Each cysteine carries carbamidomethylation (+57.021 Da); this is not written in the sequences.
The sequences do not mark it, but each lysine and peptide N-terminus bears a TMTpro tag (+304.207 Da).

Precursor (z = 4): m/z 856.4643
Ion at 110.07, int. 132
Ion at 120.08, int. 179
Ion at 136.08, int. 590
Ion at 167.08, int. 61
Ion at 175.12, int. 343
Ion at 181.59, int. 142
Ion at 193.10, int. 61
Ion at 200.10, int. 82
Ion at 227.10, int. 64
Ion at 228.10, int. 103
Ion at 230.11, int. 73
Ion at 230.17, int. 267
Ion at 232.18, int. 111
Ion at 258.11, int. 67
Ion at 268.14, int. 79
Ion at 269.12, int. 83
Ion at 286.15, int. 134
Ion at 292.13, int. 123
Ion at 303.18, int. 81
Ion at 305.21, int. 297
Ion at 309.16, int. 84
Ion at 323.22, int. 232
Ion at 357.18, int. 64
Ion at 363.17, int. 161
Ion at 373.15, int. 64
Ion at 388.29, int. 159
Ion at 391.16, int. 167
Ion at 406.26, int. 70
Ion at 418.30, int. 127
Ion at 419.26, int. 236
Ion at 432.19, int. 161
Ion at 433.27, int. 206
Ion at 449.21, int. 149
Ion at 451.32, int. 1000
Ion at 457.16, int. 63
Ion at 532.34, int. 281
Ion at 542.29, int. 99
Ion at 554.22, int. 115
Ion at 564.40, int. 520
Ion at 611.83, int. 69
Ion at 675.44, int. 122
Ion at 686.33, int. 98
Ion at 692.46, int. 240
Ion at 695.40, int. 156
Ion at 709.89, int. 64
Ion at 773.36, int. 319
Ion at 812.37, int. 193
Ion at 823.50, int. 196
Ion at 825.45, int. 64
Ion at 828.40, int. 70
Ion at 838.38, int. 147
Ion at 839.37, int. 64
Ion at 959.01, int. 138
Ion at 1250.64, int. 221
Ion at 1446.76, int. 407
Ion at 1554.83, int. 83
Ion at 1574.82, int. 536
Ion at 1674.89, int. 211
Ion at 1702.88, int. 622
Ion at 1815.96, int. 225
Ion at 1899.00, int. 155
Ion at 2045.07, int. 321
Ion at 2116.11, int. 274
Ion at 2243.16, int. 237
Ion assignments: 120.08 = Imm-F, 200.10 = QA internal, 227.10 = EP internal, 230.11 = TQ internal, 258.11 = EQ internal, 268.14 = RE-H2O internal, 286.15 = RE internal, 305.21 = cleaved tag, 357.18 = QVE internal, 363.17 = TNF internal, 419.26 = b(1), 451.32 = y(1), 564.40 = y(2), 675.44 = y(3)-NH3, 692.46 = y(3), 823.50 = y(4), 959.01 = b(14) 2+, 1250.64 = b(8), 1446.76 = b(10), 1574.82 = b(11), 1674.89 = a(12), 1702.88 = b(12), 1815.96 = b(13), 1899.00 = b(14)-H2O, 2045.07 = b(15), 2116.11 = b(16)
Rank 1: NPSTNFREPVQQLTQAQVEQMQLK
Assignment confidence: 99%
Modified residues: only the fixed ones
Calculated monoisotopic mass: 3421.8273 Da
Intensity explained: 54%
Cleavages seen: 13 of 23
Protein's organism: Mus musculus
Neutral mass: 3421.828 Da
Residues whose order the peaks leave open: P2-E8, P9-V10, Q17-Q20

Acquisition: The sample comes from Mus musculus. Conditions of this sample: material: chondrocytes; extract: total protein (unenriched); fraction: 05. Proteins were subjected to digestion with trypsin. The mass spectrometer was Orbitrap Fusion Lumos.